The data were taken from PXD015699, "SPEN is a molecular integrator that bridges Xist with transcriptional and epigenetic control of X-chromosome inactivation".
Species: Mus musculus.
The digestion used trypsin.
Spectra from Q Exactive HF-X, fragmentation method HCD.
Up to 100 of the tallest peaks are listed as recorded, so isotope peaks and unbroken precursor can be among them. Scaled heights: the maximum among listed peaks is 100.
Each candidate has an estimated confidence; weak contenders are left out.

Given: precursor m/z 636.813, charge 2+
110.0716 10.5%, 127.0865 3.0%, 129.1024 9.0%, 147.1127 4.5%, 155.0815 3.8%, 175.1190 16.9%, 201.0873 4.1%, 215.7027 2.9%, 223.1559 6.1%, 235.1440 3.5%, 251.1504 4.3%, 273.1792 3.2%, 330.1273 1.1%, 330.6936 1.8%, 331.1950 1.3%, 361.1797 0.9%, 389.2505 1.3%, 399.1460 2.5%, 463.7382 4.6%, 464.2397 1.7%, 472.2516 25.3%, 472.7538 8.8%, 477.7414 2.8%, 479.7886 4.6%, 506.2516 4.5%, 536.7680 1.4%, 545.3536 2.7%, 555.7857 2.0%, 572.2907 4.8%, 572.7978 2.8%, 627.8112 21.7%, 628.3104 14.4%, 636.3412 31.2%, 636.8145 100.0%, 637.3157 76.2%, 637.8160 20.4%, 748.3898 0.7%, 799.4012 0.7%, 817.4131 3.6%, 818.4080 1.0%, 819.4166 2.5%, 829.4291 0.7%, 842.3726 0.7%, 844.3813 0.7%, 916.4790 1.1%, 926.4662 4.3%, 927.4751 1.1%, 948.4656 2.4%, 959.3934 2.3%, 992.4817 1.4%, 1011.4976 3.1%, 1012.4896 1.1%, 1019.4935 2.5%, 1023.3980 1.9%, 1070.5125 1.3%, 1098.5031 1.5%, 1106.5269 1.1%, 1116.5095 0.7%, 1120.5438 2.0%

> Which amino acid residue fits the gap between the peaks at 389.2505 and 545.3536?
For a gap of 156.1031, the match is arginine (R), with residue mass 156.1011.

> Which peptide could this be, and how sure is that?
EAEPGEDRTIR - 99%

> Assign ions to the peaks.
636.8145	precursor^2
637.3157	precursor^2 isotope
472.2516	y8^2
627.8112	precursor-H2O^2
637.8160	precursor^2 2nd isotope
175.1190	y1
628.3104	precursor-H2O^2 isotope
472.7538	y8^2 isotope
572.2907	y10^2
463.7382	y8-NH3^2
926.4662	y8-NH3
201.0873	b2
155.0815	internal PG
127.0865	internal PG-CO
572.7978	y10^2 isotope
545.3536	y4
330.6936	y5^2
464.2397	y8-NH3^2 isotope
1098.5031	b10
536.7680	y9^2
1070.5125	a10
331.1950	y5^2 isotope
389.2505	y3
927.4751	y8-NH3 isotope
330.1273	b3

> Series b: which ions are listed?
b2, b3 and b10.